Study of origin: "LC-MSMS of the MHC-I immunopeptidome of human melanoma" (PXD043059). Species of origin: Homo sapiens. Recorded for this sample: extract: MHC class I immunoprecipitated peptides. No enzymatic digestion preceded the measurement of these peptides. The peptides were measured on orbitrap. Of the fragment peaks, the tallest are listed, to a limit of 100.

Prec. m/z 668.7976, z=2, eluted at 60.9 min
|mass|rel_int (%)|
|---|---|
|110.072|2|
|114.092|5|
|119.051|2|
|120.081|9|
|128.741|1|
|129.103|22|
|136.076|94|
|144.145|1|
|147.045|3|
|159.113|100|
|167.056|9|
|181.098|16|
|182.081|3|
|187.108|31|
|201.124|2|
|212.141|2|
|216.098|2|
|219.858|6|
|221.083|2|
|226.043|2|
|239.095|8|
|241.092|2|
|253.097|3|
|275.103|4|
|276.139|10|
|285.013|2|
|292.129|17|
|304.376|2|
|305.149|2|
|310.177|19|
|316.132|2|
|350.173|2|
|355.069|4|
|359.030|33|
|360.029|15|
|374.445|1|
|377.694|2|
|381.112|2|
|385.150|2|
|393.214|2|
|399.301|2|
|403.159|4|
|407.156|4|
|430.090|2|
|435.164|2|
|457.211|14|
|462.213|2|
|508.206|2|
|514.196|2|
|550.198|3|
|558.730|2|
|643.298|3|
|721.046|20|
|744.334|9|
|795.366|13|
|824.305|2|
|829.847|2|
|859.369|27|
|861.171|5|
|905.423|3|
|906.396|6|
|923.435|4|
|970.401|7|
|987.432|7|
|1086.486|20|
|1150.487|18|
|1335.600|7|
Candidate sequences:
1. SVYQDTWM[+15.9949]KY, almost certain
Modified residues: oxidation on M8; Molecular formula: C61H85N13O19S; Monoisotopic mass: 1335.5805 Da; Intensity explained: 64%; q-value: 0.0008; Neutral mass: 1335.581 Da; Stretches of unproven order: S1-V2
Fragment matches: 182.08 -> y1 | 310.18 -> y2 | 457.21 -> y3 | 643.30 -> y4 | 744.33 -> y5 | 859.37 -> y6 | 987.43 -> y7 | 1150.49 -> y8 | 187.11 -> b2 | 350.17 -> b3 | 393.21 -> y3-CH4SO | 795.37 -> y6-CH4SO | 970.40 -> y7-NH3 | 1086.49 -> y8-CH4SO | 159.11 -> a2 | 276.14 -> M[+15.9949]K internal | 292.13 -> YQ internal | 385.15 -> DTW-H2O internal | 403.16 -> DTW internal | 407.16 -> YQD internal | 508.21 -> YQDT internal | 550.20 -> DTWM[+15.9949] internal | 136.08 -> immonium Y